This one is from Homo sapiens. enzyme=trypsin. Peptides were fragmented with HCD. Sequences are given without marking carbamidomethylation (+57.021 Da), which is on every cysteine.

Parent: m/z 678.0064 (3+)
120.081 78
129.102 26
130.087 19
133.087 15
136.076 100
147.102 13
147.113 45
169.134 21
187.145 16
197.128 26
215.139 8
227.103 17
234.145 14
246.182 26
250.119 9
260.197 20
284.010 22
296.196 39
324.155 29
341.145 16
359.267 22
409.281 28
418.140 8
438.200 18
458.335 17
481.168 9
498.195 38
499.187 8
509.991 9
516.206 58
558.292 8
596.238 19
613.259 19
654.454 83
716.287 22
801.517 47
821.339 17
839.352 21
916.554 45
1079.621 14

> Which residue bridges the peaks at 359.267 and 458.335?
The residue mass of valine (V) is 99.068, which matches the gap of 99.068.

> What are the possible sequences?
QENSGPPENYDFPVVIVK
Probability correct: 0.99
Also possible: none

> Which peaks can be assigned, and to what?
- immonium Y, 136.076
- y6, 654.454
- immonium F, 120.081
- b5, 516.206
- y7, 801.517
- y8, 916.554
- y1, 147.113
- int(PVV), 296.196
- b5-H2O, 498.195
- int(PPE), 324.155
- int(PVVI), 409.281
- int(PV), 197.128
- y1-H2O, 129.102
- y2, 246.182
- int(PPENYD), 716.287
- y3, 359.267
- int(PV-CO), 169.134
- b8, 839.352
- b6, 613.259
- y1-NH3, 130.087
- b6-NH3, 596.238
- int(PPEN), 438.200
- y4, 458.335
- int(PE), 227.103
- b8-H2O, 821.339
- int(PEN), 341.145
- y9, 1079.621